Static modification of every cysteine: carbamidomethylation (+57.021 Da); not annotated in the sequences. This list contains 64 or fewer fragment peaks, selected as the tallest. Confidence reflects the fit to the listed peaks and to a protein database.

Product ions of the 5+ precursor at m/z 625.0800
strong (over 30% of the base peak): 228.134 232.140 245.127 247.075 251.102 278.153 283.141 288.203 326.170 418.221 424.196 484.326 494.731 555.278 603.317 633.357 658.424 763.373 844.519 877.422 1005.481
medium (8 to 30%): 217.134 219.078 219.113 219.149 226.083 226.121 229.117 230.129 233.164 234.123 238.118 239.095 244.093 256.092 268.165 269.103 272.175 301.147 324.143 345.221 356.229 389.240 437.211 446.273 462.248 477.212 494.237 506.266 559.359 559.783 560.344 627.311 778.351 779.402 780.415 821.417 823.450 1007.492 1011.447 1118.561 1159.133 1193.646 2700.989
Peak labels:
y2 232.140
y3 418.221
y4 555.278
y6 763.373
y7 877.422
y8 1005.481
y9 1118.561
y9++ 559.783
b2 247.075
y8-NH3++ 494.731
a2 219.078
internal PNA 283.141
internal HGLE 437.211
Proposed peptide: MDYGDTVMHGLEAN(deam)PNAWLQNHAHWGR [about even, 40%]; alternatively MDYGDTVMHGLEANPN(deam)AWLQNHAHWGR [less likely, 35%]; alternatively MDYGDTVMHGLEANPNAWLQNHAHWGR with an M+1 precursor [less likely, 10%]
Source protein: Proton-coupled amino acid transporter 2 (SLC36A2, Q495M3); Position in protein: 121-147; Taxon: Homo sapiens

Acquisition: The sample material stems from Homo sapiens. Urinary exosomes isolated from human urine; proteins digested, peptides fractionated for deep proteome analysis; ubiquitin-remnant (K-GG) peptides enriched by immunoprecipitation; LC-MS/MS on Q Exactive. Conditions of this sample: material: urinary exosomes. Fragmentation was done with HCD.